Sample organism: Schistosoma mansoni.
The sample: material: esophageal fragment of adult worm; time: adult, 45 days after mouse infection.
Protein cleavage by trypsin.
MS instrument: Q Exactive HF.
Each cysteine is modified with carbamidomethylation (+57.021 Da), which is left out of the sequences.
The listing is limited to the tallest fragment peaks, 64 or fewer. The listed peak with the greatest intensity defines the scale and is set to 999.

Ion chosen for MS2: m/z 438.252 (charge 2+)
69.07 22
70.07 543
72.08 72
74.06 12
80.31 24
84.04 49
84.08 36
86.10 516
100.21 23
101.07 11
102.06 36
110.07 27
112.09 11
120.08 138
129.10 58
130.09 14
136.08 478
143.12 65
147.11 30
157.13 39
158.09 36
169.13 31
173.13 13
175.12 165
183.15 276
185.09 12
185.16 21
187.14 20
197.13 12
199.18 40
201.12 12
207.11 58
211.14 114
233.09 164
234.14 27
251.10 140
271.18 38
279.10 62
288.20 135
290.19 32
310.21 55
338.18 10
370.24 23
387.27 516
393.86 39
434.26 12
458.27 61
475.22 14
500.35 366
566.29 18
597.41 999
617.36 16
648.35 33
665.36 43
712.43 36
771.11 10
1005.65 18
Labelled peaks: Imm-P (70.07), Imm-V (72.08), Imm-L/I (86.10), Imm-R-NH3 (112.09), Imm-Y (136.08), y1-NH3 (158.09), PV-CO internal (169.13), y1 (175.12), a2 (183.15), PV internal (197.13), b2 (211.14), YD-CO internal (251.10), y2-NH3 (271.18), YD internal (279.10), y2 (288.20), b3 (310.21), PVYD internal (475.22), y4 (566.29), y5 (665.36)
First choice: LPVYDIR [favoured]
Measured neutral mass: 874.489 Da